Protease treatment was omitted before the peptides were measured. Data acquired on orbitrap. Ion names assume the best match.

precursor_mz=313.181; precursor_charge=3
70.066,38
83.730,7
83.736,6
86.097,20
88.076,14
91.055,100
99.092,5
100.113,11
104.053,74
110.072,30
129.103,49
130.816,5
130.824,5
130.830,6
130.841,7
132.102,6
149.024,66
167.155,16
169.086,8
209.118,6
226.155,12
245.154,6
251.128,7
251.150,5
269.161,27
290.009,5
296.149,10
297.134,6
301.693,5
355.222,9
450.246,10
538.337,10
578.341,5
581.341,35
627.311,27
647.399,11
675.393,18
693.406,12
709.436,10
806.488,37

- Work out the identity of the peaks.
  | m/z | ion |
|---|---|
| 132.10 | y1 |
| 269.16 | y2 |
| 581.34 | y6 |
| 709.44 | y7 |
| 355.22 | y7^2 |
| 806.49 | y8 |
| 251.15 | y2-18 |
| 538.34 | internal PKGAAL |
| 70.07 | immonium P |
| 86.10 | immonium L/I |
| 104.05 | immonium M |
| 110.07 | immonium H |

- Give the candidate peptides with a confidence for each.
  MPKGAALHL (99%)